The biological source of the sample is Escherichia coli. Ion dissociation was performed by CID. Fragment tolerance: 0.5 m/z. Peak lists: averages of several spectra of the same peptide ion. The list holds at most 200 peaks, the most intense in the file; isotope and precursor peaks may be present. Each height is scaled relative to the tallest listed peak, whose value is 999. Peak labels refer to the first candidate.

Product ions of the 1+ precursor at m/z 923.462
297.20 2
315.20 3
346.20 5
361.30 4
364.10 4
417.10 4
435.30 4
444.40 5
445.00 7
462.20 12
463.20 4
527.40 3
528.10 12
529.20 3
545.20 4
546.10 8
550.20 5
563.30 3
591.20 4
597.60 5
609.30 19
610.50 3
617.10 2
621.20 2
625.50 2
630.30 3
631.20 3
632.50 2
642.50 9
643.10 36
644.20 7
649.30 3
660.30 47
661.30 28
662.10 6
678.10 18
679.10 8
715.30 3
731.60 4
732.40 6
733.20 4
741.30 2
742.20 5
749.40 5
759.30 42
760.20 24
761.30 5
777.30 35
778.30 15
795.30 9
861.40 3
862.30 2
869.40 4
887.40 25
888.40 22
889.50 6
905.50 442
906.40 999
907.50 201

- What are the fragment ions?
  660.30,b5-18
759.30,b6-18
905.50,precursor-18
906.40,precursor-17
760.20,b6-18 13C

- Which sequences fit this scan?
  * QWFTDVK - 0.99

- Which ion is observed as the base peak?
  Peak m/z 906.40 -> precursor-17: the whole peptide after loss of ammonia.

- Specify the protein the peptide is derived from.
  Large ribosomal subunit protein bL21 (rplU, P0AG48), residues 91 to 97.